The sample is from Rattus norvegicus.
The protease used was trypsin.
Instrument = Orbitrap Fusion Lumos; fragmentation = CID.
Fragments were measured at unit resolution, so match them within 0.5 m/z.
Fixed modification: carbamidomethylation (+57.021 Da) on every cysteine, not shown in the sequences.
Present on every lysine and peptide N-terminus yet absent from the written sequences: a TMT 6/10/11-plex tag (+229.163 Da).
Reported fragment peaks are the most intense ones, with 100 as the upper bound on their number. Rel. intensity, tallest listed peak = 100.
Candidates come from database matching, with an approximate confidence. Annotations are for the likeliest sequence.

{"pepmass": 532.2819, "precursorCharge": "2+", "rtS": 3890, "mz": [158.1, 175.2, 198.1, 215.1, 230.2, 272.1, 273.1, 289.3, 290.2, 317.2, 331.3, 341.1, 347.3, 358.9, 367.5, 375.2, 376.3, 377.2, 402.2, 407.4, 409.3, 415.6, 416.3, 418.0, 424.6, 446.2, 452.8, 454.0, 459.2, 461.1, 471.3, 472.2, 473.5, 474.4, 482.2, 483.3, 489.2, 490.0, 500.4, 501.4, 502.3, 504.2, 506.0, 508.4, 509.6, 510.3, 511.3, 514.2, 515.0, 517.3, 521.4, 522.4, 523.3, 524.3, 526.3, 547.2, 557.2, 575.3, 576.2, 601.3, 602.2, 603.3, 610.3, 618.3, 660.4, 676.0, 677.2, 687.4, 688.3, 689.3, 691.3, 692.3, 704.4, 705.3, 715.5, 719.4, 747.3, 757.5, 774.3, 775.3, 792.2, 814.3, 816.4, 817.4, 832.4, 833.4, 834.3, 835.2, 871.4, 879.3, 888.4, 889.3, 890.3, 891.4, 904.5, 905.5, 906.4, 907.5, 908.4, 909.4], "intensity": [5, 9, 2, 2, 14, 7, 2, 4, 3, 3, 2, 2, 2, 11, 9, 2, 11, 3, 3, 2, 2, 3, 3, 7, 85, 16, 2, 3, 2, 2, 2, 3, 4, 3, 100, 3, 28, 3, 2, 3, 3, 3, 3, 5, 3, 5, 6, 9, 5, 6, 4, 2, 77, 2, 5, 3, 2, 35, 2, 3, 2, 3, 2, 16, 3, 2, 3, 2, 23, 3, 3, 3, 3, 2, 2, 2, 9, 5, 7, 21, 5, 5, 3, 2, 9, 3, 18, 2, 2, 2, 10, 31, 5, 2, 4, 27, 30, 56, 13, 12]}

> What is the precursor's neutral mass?
M = (m/z − 1.00728) × 2 = 1062.549 Da.

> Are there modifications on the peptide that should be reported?
Negative.

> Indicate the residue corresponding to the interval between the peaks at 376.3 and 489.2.
Delta = 112.9; match: leucine or isoleucine (L/I) (residue mass 113.1).

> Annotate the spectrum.
158.1 [y1-NH3]; 175.2 [y1]; 272.1 [y3-NH3]; 317.2 [b1]; 376.3 [y4]; 377.2 [y4 isotope]; 446.2 [b2]; 472.2 [y5-NH3]; 489.2 [y5]; 523.3 [parent-H2O++]; 547.2 [a3]; 557.2 [b3-H2O]; 575.3 [b3]; 576.2 [b3 isotope]; 601.3 [y6-NH3]; 618.3 [y6]; 688.3 [b4]; 689.3 [b4 isotope]; 747.3 [y7]; 775.3 [b5]; 814.3 [b6-H2O]; 832.4 [b6]; 833.4 [b6 isotope]; 871.4 [b7-H2O]; 889.3 [b7]; 890.3 [b7 isotope]

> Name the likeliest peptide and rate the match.
1. SEELSGGR: 99%